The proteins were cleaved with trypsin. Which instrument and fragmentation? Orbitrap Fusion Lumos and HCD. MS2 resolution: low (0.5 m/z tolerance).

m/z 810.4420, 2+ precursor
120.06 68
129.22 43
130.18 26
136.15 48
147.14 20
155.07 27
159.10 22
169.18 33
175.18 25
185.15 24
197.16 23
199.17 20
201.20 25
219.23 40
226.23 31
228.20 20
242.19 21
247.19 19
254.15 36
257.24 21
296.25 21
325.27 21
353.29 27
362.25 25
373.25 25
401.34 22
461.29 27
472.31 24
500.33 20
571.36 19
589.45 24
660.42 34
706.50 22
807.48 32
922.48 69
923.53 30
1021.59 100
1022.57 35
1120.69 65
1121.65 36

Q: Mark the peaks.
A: 120.06 -> immonium F; 129.22 -> y1-H2O; 147.14 -> y1; 219.23 -> a2; 247.19 -> b2; 362.25 -> y3; 373.25 -> a4; 401.34 -> b4; 461.29 -> y4; 472.31 -> a5; 500.33 -> b5; 571.36 -> a6 or y5-H2O; 589.45 -> y5; 660.42 -> y6; 807.48 -> y7; 922.48 -> y8; 923.53 -> y8 isotope; 1021.59 -> y9; 1022.57 -> y9 isotope; 1120.69 -> y10; 1121.65 -> y10 isotope

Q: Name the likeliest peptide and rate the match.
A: VFGPVVVDFAQVQSK [99%]